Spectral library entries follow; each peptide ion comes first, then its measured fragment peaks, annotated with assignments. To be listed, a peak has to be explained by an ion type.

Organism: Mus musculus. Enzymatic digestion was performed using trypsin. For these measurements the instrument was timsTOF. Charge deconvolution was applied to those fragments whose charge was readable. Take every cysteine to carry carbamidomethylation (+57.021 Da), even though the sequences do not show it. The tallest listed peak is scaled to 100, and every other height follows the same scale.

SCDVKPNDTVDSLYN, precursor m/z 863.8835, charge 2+
133.061	28	y1
136.076	100	imm. Y
173.129	11	int TV-CO
201.124	9	int TV
203.066	9	int DS
248.070	26	b2
279.098	23	y2-NH3
296.124	58	y2
298.141	9	int DTV-H2O
316.149	9	int DTV
363.097	35	b3
434.171	14	a4
462.166	20	b4
642.271	15	int PNDTVD
999.422	14	b9-H2O
1017.437	35	b9
1231.527	18	b11
1300.551	40	b12-H2O
1318.557	10	b12
1431.649	20	b13
Confidence: confident, 99%